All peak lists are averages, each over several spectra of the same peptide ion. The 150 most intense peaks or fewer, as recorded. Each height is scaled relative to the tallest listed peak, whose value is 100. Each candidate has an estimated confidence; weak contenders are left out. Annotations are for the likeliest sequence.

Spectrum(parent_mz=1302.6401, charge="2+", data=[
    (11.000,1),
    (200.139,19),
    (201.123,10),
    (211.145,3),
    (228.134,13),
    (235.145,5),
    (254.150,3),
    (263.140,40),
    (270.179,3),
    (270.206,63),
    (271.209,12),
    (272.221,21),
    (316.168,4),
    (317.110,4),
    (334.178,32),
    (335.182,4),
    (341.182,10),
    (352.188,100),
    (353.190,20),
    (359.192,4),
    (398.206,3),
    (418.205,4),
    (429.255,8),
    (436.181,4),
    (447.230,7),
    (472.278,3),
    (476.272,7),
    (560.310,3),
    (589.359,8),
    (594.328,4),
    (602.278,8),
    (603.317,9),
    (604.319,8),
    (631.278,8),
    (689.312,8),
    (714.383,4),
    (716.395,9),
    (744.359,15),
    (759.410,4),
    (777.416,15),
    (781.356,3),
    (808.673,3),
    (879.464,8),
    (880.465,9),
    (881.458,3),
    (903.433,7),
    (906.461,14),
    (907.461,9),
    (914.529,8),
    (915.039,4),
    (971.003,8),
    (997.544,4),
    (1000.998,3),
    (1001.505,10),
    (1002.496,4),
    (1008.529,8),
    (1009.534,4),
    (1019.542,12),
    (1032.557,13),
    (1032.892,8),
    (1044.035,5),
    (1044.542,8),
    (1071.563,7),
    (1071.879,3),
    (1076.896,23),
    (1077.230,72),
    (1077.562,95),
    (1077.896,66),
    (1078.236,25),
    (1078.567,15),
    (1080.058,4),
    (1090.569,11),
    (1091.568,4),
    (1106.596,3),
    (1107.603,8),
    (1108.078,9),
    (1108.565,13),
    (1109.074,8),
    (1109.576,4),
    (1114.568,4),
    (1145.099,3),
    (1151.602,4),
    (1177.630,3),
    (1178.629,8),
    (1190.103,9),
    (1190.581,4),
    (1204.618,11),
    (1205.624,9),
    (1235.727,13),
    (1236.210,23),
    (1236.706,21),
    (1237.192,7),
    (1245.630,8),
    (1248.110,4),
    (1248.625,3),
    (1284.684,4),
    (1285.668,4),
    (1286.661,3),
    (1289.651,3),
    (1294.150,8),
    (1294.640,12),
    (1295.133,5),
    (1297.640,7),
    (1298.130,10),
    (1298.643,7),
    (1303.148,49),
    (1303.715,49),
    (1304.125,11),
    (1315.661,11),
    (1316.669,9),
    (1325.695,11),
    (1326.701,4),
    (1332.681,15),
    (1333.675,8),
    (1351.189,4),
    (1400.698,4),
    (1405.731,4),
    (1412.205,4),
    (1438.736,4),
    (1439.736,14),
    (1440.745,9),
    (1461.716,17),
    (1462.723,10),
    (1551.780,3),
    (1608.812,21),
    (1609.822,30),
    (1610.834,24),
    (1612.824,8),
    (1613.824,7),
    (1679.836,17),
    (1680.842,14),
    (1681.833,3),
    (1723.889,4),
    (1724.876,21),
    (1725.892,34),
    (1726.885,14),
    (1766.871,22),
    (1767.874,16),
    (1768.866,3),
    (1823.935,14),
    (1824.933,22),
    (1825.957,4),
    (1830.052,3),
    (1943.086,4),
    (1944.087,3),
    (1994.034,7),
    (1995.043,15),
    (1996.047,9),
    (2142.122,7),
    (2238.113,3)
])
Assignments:
418.205 → y3 +NER
603.317 → y5 +GK
716.395 → y6 +L
879.464 → y7 +Y
1008.529 → y8 +Q[Deamidated]
1107.603 → y9 +V
1178.629 → y10 +A
1325.695 → y11 +F
1439.736 → y12 +N
1609.822 → y14 +GL
1724.876 → y15 +D
1823.935 → y16 +V
1994.034 → y18 +GL
997.544 → y18^2
1245.630 → y22^2
317.110 → b3 +NSN[Deamidated]
781.356 → b7
1090.569 → y9-NH3
1294.150 → precursor-NH3^2
604.319 → y5 isotope
880.465 → y7 isotope
881.458 → y7 2nd isotope
1009.534 → y8 isotope
1091.568 → y9-NH3 isotope
1294.640 → precursor-NH3^2 isotope
1295.133 → precursor-NH3^2 2nd isotope
1326.701 → y11 isotope
1440.745 → y12 isotope
1610.834 → y14 isotope
1725.892 → y15 isotope
1726.885 → y15 2nd isotope
1824.933 → y16 isotope
1825.957 → y16 2nd isotope
1995.043 → y18 isotope
1996.047 → y18 2nd isotope
Putative peptide: NSN[Deamidated]FFGLVDGLNFAVQ[Deamidated]YLGKNER
Conf.: 80%
Next best: N[Deamidated]SNFFGLVDGLNFAVQ[Deamidated]YLGKNER, 10%
The fragments leave the site open.
From protein: Outer membrane porin F (ompF, P02931)
Position in protein: 163-185
Species: Escherichia coli

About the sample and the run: The sample is from Escherichia coli. These are HCD spectra.